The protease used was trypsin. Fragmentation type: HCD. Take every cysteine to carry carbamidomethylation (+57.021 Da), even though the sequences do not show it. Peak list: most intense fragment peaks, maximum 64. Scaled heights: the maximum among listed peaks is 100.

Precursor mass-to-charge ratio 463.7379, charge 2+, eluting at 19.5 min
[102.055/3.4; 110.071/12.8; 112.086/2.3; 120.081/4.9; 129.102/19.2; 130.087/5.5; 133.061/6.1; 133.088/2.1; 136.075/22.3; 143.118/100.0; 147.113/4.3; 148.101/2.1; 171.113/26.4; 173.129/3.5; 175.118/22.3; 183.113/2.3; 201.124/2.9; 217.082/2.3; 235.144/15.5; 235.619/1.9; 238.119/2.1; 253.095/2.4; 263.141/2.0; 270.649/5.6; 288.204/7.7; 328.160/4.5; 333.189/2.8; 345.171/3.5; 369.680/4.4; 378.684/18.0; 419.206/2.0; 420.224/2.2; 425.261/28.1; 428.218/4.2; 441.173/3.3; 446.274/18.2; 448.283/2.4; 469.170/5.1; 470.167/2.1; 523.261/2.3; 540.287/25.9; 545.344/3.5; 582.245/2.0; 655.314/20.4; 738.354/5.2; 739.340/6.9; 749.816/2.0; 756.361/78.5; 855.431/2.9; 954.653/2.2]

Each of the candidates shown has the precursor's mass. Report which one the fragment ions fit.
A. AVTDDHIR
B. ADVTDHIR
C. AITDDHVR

The answer is AVTDDHIR, option A.

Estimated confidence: 99%
Fragment annotation: 175.118 is y1, 288.204 is y2, 425.261 is y3, 540.287 is y4, 270.649 is y4^2, 655.314 is y5, 328.160 is y5^2, 756.361 is y6, 378.684 is y6^2, 855.431 is y7, 428.218 is y7^2, 171.113 is b2, 523.261 is y4-NH3, 738.354 is y6-H2O, 739.340 is y6-NH3, 369.680 is y6-H2O^2, 143.118 is a2, 173.129 is int. VT-CO, 183.113 is int. VT-H2O, 201.124 is int. VT, 217.082 is int. TD, 253.095 is int. DH, 469.170 is int. TDDH, 110.071 is H immonium, 112.086 is R-NH3 immonium